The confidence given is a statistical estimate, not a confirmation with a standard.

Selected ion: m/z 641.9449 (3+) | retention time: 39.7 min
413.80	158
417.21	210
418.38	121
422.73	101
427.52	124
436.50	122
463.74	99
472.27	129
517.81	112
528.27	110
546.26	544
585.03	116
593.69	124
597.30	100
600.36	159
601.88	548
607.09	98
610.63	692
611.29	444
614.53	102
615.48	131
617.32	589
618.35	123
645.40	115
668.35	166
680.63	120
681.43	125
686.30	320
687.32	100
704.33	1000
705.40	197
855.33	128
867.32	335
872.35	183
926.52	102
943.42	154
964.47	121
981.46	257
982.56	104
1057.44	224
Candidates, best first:
* (fo)-QASEQNWANYSAEQNR (70%)
* QAS(fo)EQNWANYSAEQNR (20%)
Same sequence; the site is what is uncertain.
Neutral mass: 1922.813 Da
Peak labels (best match):
y3 417.21
b8^2 472.27
y4-18 528.27
y4 546.26
b10-18^2 601.88
b10^2 610.63
y5 617.32
y5 13C 618.35
b11-18^2 645.40
b6 686.30
y6 704.33
y6 13C 705.40
b7-17 855.33
y7 867.32
b7 872.35
b8 943.42
y8 981.46
y8 13C 982.56
b9 1057.44

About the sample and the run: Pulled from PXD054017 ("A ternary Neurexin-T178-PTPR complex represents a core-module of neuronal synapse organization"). The study's record names Mus musculus and Rattus norvegicus. Protein cleavage by trypsin. Expect fragment mass errors of up to 0.5 m/z.